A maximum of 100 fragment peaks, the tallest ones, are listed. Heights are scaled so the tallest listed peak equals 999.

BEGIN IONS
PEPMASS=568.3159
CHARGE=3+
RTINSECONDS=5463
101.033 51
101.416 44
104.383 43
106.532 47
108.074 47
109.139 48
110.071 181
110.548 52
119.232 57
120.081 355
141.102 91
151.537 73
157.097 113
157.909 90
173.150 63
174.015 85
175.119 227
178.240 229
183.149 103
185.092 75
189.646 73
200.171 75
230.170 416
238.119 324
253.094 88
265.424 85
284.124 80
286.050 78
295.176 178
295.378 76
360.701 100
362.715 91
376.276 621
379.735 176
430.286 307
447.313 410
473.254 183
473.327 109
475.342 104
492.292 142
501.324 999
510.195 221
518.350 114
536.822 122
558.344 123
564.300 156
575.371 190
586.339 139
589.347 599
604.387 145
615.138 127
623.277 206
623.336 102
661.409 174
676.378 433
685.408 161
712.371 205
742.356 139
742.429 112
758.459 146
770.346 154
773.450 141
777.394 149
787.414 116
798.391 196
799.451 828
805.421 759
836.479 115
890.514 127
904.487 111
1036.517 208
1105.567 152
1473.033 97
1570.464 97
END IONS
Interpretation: [TMT6plex]-SLAPSGGVESPAVFR
Estimated confidence: confident
Alternative assignments: none
Formula: C73[13C]4H124N19[15N]O23; Theoretical neutral mass: 1701.9253 Da; Matched intensity: 45%; Cleavages seen: 11 of 14; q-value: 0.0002; From protein: KN motif and ankyrin repeat domain-containing protein 2 (KANK2, A0ABI7YVR2); Residues: 366-380
Matched peaks: b_3 501.324, b_7 799.451, y_7 805.421, y_5 589.347, y_6 676.378, intact tag 230.170, imm. F 120.081, b_2 430.286, y_1 175.119, y_5++ 295.176, b_5 685.408, y_11 1105.567, y_4 492.292, y_7-H2O 787.414, internal GV 157.097, b_6 742.429, y_8 904.487, a_3 473.327, internal PS 185.092

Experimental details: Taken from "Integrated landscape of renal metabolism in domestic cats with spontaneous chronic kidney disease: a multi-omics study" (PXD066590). Material from Felis catus was analysed. Conditions of this sample: material: kidney medulla. Enzymatic digestion was performed using trypsin. MS used: Orbitrap Fusion Lumos.